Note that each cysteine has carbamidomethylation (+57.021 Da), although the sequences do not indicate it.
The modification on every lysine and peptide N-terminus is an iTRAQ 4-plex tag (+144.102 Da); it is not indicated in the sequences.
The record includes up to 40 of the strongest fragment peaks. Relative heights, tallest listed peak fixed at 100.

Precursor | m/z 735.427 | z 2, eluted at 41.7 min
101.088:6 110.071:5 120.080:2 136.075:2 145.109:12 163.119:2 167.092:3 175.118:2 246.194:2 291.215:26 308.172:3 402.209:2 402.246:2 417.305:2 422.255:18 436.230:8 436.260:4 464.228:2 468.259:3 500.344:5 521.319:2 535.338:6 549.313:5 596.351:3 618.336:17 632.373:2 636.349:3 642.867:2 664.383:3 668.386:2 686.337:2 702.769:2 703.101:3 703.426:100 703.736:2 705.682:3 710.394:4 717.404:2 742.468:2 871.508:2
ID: KM[Oxidation]LEEIMK (secure)
Formula: C56[13C]9H116N13[15N]3O17S2
Theoretical neutral mass: 1468.8359 Da
Bond coverage: 5 of 7
From protein: Fibrinogen gamma chain (FGG, P02679)
Observed mass: 1468.839 Da
Residues whose order the peaks leave open: M2-E4
Fragment ions: 703.426 = parent-CH4SO++; 291.215 = y_1; 422.255 = y_2; 145.109 = intact tag; 535.338 = y_3; 500.344 = b_2-CH4SO; 468.259 = b_5++; 664.383 = y_4; 742.468 = b_4-CH4SO; 871.508 = b_5-CH4SO; 417.305 = b_1

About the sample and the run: The biological material was derived from Homo sapiens. Conditions of this sample: material: brain vessel tissue; groups in itraq mix: control and three intracranial aneurysm subgroups (pooled). The proteins were cleaved with trypsin. The mass spectrometer used was LTQ Orbitrap, with HCD as the fragmentation method.